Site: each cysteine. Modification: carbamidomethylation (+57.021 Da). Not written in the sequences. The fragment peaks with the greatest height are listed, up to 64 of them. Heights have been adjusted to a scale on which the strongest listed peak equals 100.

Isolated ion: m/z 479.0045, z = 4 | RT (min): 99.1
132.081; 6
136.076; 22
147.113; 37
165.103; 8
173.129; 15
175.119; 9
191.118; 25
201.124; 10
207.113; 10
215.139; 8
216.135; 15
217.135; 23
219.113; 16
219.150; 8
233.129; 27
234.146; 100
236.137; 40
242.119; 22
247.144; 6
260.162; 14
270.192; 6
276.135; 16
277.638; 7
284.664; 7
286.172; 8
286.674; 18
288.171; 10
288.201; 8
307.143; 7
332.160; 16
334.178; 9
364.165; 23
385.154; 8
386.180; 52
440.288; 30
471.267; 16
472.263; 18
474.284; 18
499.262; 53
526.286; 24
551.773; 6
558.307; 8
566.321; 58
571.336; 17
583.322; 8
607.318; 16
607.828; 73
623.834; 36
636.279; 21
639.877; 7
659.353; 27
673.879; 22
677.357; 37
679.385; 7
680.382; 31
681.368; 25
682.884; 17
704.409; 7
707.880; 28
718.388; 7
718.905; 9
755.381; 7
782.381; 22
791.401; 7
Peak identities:
566.321: y10++
499.262: b5+
386.180: b4+
147.113: y1+
623.834: y11++
707.880: y13++
659.353: y12++
526.286: b10++
364.165: y3+
782.381: b8+
673.879: b13-H2O++
636.279: y6+
682.884: b13++
471.267: a5+
334.178: b7++
307.143: y2+
Likeliest peptide: GGDRIPADLRIISANGCK
Estimated probability: 99%
Formula: C79H137N27O26S | Theoretical neutral mass: 1911.9949 Da | Precursor error: -3.1 ppm | Explained intensity: 35% | Cleavages seen: 11 of 17 | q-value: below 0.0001 | Protein match: Sodium/potassium-transporting ATPase subunit alpha-1 (Atp1a1, Q8VDN2) | Position in protein: 195-212 | Protein's organism: Mus musculus | Precursor neutral mass: 1911.989 Da | Stretches of unproven order: G1-R4, L9-R10, A14-N15

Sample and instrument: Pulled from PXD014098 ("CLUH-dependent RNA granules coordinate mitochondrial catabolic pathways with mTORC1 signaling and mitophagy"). The sample analysed here came from Mus musculus. For digestion, trypsin was used. The fragmentation method was HCD, and the measurements were made on Q Exactive.